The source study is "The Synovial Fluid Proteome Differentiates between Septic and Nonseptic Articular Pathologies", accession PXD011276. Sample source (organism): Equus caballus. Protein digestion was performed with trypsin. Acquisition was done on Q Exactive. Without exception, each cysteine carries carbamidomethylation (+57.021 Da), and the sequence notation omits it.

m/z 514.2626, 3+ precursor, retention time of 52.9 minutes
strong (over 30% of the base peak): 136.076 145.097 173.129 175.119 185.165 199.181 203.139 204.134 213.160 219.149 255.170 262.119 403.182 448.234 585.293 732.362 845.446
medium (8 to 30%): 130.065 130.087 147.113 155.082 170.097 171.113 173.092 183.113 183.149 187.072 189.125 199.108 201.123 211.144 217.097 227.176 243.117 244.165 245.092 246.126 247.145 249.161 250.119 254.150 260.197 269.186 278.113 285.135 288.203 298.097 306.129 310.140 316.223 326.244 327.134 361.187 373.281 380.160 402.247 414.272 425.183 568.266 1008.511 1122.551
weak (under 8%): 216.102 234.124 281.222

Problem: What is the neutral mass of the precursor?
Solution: It is 1539.766 Da, since (m/z − 1.00728) × 3 gives that value.

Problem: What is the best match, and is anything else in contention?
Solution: ATVFNYLFHCIR - secure

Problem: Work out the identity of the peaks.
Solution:
- Imm-Y, 136.076
- a2+, 145.097
- b2-H2O+, 155.082
- b2+, 173.092
- y1+, 175.119
- a3+, 244.165
- b3-H2O+, 254.150
- y2+, 288.203
- internal VFN, 361.187
- internal FNY, 425.183
- y3+, 448.234
- y4-NH3+, 568.266
- y4+, 585.293
- y5+, 732.362
- y6+, 845.446
- y7+, 1008.511
- y8+, 1122.551